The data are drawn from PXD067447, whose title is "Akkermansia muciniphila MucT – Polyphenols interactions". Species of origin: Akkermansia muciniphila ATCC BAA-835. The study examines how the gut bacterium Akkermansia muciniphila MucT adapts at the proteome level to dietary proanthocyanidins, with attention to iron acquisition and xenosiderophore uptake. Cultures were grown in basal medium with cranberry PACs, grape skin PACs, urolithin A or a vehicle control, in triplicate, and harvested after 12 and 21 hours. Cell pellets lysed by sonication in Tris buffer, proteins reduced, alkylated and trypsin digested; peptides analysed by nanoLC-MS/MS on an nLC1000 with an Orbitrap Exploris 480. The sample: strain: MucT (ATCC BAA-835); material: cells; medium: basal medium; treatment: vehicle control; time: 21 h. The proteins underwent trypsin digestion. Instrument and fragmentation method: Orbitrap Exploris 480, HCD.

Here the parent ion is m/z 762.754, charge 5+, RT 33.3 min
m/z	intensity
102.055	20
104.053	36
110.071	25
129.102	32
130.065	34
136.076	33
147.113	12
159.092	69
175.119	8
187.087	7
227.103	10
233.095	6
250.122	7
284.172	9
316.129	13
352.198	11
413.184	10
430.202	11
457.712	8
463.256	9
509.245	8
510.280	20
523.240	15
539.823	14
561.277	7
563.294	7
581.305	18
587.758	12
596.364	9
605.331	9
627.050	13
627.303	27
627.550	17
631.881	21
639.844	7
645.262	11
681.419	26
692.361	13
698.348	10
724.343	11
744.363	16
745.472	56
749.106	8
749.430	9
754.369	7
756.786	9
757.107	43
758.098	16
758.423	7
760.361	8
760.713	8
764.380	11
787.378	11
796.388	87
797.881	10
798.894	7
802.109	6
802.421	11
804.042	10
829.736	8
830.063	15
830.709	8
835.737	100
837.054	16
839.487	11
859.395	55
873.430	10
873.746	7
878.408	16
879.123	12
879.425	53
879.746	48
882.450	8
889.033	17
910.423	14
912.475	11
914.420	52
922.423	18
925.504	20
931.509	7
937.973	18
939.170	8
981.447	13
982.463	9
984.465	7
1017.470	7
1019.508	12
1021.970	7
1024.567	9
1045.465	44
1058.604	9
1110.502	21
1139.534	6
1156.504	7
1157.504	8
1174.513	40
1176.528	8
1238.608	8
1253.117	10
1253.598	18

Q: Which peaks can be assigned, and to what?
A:
102.055	immonium E
104.053	immonium M
110.071	immonium H
129.102	y1-H2O
136.076	immonium Y
147.113	y1
159.092	immonium W
227.103	internal PE
284.172	y2
316.129	internal WE
352.198	b3
413.184	internal PEW
430.202	b7++
523.240	b8++
561.277	y4
563.294	b5-H2O
581.305	b5
587.758	b9++
698.348	y16+++
724.343	y5
744.363	b6
760.361	y17+++
787.378	y12-H2O++
796.388	y12++
835.737	y19+++
859.395	b7
879.425	y20+++
910.423	y6
922.423	y21+++
981.447	y7
984.465	y22+++
1045.465	b8
1110.502	y8
1156.504	b9-H2O
1157.504	b9-NH3
1174.513	b9
1238.608	y9

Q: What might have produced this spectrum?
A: TLHTQYDWEMPEWVRMDPQQKEAWYNYHK - 99%

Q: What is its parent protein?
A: Sulfatase (Amuc_1033, B2UQX4), residues 297 to 325.

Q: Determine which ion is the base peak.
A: The peak at m/z 835.737 is y19+++: the last 19 residues (PEWVRMDPQQKEAWYNYHK), charge 3+.